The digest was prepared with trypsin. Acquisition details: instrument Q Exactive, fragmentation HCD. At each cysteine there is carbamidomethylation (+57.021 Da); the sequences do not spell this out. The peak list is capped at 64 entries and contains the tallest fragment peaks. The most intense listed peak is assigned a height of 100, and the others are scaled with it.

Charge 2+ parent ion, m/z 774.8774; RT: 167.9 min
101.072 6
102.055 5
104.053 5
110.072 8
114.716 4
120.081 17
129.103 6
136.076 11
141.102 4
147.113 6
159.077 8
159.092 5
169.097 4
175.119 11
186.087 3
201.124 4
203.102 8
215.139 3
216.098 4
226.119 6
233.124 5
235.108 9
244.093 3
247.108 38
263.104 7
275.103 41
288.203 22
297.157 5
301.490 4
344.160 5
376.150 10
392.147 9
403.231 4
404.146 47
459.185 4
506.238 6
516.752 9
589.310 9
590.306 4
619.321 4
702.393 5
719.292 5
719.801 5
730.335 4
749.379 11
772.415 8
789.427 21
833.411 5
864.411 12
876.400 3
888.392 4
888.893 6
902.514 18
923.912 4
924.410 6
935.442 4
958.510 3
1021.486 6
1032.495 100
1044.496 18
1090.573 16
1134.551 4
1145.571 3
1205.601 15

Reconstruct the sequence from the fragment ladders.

The neutral mass calculated from the precursor m/z 774.8774 and charge 2+ is 1547.740 Da.

The y ladder begins at 19.018 (water plus a proton) and is read from the C-terminus:
y1 175.119: +156.101 = R
y2 288.203: +113.084 = L/I
y3 403.231: +115.028 = D
y4 589.310: +186.079 = W
y5 702.393: +113.083 = L/I
y6 789.427: +87.034 = S
y7 902.514: +113.087 = L/I
y9 1090.573: +188.059 = a gap that fits G + M (order open)
y10 1205.601: +115.028 = D
Difference between MH+ and the last y ion: 343.15 = a gap (residues unknown)

The b series is read from the N-terminus and starts from a proton (1.007):
b2 159.077: +158.070 = a gap that fits A + S, or G + T (order open)
b3 216.098: +57.021 = G
b4 344.160: +128.062 = Q
b5 459.185: +115.025 = D

What the steps support is <158.070>GQD<188.059>LSLWDLR; they leave the rest open. I and L are not distinguished.

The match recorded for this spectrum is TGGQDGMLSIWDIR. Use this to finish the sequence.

158.070: TG, 158.069 by calculation
188.059: GM, 188.062 by calculation
Peptide mass: 1547.740 Da (calculated).

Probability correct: 99%
Peak identities: 101.072 Imm-Q, 104.053 Imm-M, 159.077 b2, 159.092 Imm-W, 175.119 y1, 216.098 b3, 288.203 y2, 344.160 b4, 403.231 y3, 459.185 b5, 589.310 y4, 702.393 y5, 789.427 y6, 902.514 y7, 1090.573 y9, 1205.601 y10